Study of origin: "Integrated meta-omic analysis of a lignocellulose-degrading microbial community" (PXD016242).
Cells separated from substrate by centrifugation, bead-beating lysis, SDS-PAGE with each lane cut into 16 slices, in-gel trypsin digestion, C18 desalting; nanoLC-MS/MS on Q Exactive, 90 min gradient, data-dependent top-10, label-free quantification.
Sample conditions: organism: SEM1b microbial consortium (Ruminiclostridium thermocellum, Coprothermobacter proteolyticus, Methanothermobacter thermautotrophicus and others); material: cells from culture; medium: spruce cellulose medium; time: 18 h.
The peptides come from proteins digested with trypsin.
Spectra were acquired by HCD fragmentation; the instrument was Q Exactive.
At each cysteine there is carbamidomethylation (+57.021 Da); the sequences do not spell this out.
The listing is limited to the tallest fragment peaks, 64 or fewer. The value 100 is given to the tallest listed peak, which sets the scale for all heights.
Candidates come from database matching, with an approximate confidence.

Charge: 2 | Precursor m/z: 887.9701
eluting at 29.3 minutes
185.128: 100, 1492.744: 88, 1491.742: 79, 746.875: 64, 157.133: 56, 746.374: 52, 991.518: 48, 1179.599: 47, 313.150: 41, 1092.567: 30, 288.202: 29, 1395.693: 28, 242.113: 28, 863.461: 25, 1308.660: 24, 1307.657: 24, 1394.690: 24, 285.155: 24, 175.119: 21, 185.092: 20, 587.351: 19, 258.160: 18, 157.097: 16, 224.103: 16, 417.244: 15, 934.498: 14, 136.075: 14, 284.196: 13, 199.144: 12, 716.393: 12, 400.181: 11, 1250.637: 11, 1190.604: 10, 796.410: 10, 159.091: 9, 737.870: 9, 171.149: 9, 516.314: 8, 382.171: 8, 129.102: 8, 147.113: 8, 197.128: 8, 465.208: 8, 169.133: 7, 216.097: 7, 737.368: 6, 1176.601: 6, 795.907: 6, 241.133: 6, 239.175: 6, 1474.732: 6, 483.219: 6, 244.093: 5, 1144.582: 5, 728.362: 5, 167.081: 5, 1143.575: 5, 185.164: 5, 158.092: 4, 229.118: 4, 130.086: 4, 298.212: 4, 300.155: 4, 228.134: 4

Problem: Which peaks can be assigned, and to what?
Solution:
175.119 y1 +R
288.202 y2 +L
417.244 y3 +E
516.314 y4 +V
587.351 y5 +A
716.393 y6 +E
863.461 y7 +F
934.498 y8 +A
991.518 y9 +G
1092.567 y10 +T
1179.599 y11 +S
1250.637 y12 +A
1307.657 y13 +G
1394.690 y14 +S
1491.742 y15 +P
746.374 y15^2
795.907 y16^2 +V
185.128 b2 +AL
284.196 b3 +V
158.092 y1-NH3
737.368 y15-H2O^2
157.133 a2
157.097 internal-PS-CO
167.081 internal-PS-H2O
169.133 internal-VP-CO
185.092 internal-PS
197.128 internal-VP
216.097 internal-SGA
224.103 internal-PSG-H2O
229.118 internal-VE
242.113 internal-PSG
300.155 internal-EAV
313.150 internal-PSGA
400.181 internal-PSGAS
737.870 y15-H2O^2 iso1
746.875 y15^2 iso1
796.410 y16^2 iso1
1308.660 y13 iso1
1395.693 y14 iso1
1492.744 y15 iso1

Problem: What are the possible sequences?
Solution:
- ALVPSGASTGAFEAVELR (prob. 99%)

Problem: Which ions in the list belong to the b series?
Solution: b2 and b3.

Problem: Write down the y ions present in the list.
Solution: y1, y2, y3, y4, y5, y6, y7, y8, y9, y10, y11, y12, y13, y14, y15 and y16.

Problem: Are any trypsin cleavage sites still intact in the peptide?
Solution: None were missed.